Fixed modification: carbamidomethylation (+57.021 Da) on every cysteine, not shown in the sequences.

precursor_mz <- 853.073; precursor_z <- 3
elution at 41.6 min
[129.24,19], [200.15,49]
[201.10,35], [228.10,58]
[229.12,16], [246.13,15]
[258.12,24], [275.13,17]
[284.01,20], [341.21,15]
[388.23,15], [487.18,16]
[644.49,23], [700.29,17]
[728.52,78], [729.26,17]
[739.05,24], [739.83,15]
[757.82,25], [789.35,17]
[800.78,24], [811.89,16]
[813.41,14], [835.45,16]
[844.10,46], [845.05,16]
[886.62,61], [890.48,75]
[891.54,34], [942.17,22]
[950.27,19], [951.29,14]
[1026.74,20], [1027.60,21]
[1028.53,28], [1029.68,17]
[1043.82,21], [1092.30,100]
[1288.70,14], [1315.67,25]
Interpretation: SSAEPGEQGGGSPEPYHPTLGIYAR (strong, 90%)
Calculated mass: 2556.1881 Da; Species: Sus scrofa; Precursor neutral mass: 2556.197 Da
Ion assignments:
* 228.10 = y2-H2O or b3-H2O
* 246.13 = y2 or b3
* 644.49 = y11^2
* 728.52 = y21^3
* 757.82 = y13^2
* 800.78 = y14^2
* 886.62 = y17^2
* 890.48 = y8
* 891.54 = y8 13C
* 950.27 = y18^2
* 1027.60 = y9
* 1043.82 = y20^2
* 1092.30 = y21^2

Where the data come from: The sample is from Sus scrofa domesticus. Experimental condition: strain: Duroc; material: seminal plasma extracellular vesicles; method: nano-LC C18, Orbitrap Fusion Lumos, positive mode, data-dependent acquisition. The sample was digested using trypsin. Fragment ions were generated by HCD. Fragment tolerance: 0.5 m/z.